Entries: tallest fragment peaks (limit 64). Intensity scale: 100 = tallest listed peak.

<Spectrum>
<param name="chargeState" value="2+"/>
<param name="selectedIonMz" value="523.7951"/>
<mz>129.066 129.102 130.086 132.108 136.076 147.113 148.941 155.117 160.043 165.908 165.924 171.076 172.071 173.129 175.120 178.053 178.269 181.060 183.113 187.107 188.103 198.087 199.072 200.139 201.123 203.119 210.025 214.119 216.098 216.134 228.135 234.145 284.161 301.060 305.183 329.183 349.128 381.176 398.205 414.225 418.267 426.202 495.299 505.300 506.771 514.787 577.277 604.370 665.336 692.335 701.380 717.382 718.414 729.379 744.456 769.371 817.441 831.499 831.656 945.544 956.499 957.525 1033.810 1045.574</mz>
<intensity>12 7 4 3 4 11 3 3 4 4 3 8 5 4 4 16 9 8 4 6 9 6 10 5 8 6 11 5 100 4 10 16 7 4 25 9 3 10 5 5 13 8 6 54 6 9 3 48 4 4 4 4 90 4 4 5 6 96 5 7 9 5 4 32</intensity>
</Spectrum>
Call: TNLNVSLASK
Conf.: very high
Other contenders: n/a
Theoretical neutral mass: 1045.5768 Da
Error: -1.1 ppm
Matched intensity: 70%
Bond coverage: 9 of 9
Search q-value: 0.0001
Organism: Mus musculus
Fragment matches:
y1-H2O	129.102
y1-NH3	130.086
y1	147.113
int(SL-CO)	173.129
int(SL-H2O)	183.113
int(VS)	187.107
a2	188.103
b2-H2O	198.087
b2-NH3	199.072
int(NL-CO)	200.139
int(SL)	201.123
int(NV)	214.119
b2	216.098
y2-H2O	216.134
int(NL)	228.135
y2	234.145
y3	305.183
b3	329.183
y4	418.267
b4-NH3	426.202
y5	505.300
prec-H2O^2+	514.787
y6	604.370
y7-NH3	701.380
y7	718.414
y8	831.499
y9	945.544

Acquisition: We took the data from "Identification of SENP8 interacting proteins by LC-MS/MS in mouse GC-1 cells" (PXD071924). The sample was taken from Mus musculus. Conditions of this sample: strain: GC-1 spermatogonial cell line; material: cell lysate; genotype: Flag-SENP8 overexpression; extract: anti-Flag immunoprecipitation, in-gel digest. Enzyme used for proteolysis: trypsin. Mass spectrometer used: Orbitrap Fusion Lumos. Multiply charged fragments may be listed at their singly charged m/z, since the data were charge-deconvoluted.